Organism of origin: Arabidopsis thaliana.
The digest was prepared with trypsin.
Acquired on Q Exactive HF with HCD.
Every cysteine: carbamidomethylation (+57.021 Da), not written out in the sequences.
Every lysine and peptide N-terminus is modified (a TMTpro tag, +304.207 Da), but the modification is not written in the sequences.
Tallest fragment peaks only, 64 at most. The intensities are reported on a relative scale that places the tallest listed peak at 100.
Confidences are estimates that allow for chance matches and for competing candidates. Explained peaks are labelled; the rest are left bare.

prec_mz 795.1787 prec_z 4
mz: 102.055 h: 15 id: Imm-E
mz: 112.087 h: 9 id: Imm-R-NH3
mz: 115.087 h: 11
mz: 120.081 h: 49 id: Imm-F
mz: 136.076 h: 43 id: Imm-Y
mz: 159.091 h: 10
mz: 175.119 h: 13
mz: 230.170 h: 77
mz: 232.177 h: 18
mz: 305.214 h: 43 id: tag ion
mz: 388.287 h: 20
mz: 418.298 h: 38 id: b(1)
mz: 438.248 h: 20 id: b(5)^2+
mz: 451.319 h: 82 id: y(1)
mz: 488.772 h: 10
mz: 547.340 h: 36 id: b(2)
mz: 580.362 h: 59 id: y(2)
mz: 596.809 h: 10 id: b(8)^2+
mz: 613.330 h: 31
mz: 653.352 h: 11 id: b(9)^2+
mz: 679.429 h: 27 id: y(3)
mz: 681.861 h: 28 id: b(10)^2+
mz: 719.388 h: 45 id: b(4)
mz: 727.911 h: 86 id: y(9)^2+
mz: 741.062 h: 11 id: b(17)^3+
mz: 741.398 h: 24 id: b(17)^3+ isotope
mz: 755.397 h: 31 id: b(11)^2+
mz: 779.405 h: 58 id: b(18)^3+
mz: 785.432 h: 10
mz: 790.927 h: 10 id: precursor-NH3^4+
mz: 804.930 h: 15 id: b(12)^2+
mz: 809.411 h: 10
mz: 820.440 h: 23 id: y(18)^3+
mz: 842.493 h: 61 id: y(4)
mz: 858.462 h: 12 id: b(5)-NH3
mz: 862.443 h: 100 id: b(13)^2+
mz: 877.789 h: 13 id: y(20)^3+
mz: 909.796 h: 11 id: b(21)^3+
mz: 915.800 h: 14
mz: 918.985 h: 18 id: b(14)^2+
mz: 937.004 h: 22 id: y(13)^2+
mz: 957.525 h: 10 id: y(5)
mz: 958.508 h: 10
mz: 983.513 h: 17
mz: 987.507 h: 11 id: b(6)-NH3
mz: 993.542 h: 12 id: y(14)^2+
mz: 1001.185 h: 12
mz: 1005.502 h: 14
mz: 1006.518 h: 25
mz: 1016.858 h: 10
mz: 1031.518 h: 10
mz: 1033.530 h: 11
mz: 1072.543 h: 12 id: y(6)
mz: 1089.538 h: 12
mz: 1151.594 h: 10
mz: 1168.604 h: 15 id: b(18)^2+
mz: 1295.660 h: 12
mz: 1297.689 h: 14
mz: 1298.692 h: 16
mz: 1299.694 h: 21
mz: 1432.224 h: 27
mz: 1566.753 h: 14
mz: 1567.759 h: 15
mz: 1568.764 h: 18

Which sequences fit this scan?
LEGDRESTLGFVDLLRDDYVEK
Probability: 0.99

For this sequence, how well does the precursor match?
The error is +0.2 ppm, given a calculated m/z of 795.1785.

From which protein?
Ribulose bisphosphate carboxylase large chain (rbcL, O03042), residues 335 to 356.

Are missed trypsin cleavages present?
Missed sites: 2, after R5 and R16.